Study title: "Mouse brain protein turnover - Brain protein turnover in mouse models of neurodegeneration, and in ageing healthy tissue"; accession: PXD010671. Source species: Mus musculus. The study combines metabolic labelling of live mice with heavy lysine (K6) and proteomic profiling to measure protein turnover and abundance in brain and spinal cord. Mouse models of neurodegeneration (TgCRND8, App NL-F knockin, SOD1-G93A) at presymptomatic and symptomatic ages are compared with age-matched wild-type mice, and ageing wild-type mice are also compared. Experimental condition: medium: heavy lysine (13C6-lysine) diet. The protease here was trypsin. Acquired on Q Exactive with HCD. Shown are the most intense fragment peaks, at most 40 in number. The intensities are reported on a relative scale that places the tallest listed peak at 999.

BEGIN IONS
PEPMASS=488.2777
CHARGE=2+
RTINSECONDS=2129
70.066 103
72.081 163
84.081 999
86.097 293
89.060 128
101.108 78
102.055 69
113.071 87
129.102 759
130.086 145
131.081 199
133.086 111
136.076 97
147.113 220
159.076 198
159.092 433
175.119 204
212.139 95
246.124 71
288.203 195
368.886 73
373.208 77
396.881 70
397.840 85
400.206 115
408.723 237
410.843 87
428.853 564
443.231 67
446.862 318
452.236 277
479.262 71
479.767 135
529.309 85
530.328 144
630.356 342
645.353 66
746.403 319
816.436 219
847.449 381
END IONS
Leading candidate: KTTDLEIR
ID confidence: 0.99
Alternative assignments: none
Elemental formula: C41H74N12O15 | Intensity explained: 36% | Cleavages seen: 6 of 7 | Protein match: Catenin delta-2 (Ctnnd2, O35927) | Protein's organism: Mus musculus | Order not shown by the fragments: L5-E6
Peaks accounted for: y1+ = 175.119; y2+ = 288.203; y4+ = 530.328; y5+ = 645.353; y6+ = 746.403; y7+ = 847.449; b2-H2O+ = 212.139; a1+ = 101.108; precursor-NH3++ = 479.767; imm K-NH3 = 84.081; imm L/I = 86.097; imm E = 102.055
Apparently also in the isolation window: ASWTRPEK, charge 2, m/z 487.75; its peaks: y1+ = 147.113; b2+ = 159.076; y3+ = 373.208; y4+ = 529.309; y5+ = 630.356; y6+ = 816.436